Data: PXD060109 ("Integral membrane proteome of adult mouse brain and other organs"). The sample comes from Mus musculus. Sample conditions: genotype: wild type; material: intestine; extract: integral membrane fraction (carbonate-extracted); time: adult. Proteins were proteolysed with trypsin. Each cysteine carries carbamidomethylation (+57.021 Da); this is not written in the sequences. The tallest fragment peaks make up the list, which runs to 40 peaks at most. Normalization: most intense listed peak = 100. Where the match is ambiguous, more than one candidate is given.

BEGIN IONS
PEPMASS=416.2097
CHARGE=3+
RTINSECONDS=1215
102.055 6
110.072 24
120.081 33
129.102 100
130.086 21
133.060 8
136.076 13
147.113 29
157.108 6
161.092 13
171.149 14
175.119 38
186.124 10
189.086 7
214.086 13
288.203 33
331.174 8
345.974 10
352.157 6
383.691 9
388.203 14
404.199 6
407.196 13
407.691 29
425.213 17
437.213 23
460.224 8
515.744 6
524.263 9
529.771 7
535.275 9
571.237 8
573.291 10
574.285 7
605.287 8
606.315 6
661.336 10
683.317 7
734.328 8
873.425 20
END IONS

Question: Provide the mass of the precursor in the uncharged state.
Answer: The value is 1245.607 Da, the product of (m/z − 1.00728) and 3.

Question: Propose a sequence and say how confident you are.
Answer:
1. TSGKPDHVYSR, probability 99%

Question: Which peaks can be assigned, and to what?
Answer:
110.072	imm(H)
136.076	imm(Y)
157.108	y1-H2O
161.092	a2
175.119	y1
189.086	b2
331.174	y5²⁺
425.213	y3
437.213	y7²⁺
529.771	y9²⁺
573.291	y10²⁺
661.336	y5
873.425	y7

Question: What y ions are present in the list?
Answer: y1, y3, y5, y7, y9 and y10.

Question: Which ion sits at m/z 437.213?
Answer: You are looking at y7²⁺ at m/z 437.213, which corresponds to the last 7 residues (PDHVYSR), charge 2+.

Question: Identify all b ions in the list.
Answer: b2.

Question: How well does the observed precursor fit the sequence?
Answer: Calc. m/z 416.2107, error -2.3 ppm.